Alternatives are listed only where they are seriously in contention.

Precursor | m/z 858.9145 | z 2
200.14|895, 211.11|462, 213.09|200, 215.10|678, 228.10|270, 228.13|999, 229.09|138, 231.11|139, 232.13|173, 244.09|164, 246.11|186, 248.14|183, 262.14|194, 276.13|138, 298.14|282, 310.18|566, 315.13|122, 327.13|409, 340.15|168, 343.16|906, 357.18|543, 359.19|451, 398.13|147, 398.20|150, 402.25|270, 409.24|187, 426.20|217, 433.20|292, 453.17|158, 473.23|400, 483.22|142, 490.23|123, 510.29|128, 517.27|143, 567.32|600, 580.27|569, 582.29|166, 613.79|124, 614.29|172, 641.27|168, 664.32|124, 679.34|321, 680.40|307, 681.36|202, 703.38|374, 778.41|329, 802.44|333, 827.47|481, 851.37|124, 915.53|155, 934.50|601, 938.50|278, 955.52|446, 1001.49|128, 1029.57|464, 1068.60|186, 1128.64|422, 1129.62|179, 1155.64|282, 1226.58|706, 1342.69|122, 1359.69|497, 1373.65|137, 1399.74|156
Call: DAGGNM(+15.99)SIQFLGTVYK
ID confidence: secure, 99%
Modifications: oxidation on M6; Elemental formula: C75H117N19O25S; Intensity explained: 19%; Cleavages seen: 10 of 15; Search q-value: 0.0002; Taxon: Rattus norvegicus; Order not fixed by the main ion series: D1-G3, G4-M6, Y15-K16
Fragment assignments: 310.18 is y2, 409.24 is y3, 510.29 is y4, 567.32 is y5, 680.40 is y6, 827.47 is y7, 955.52 is y8, 1068.60 is y9, 1155.64 is y10, 244.09 is b3, 938.50 is y8-NH3, 398.13 is b5-NH3

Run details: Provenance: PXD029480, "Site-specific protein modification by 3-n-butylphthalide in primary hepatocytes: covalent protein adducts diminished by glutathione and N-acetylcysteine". The biological material was derived from Rattus norvegicus. Protease for the digest: trypsin. These spectra were measured on Q Exactive HF-X.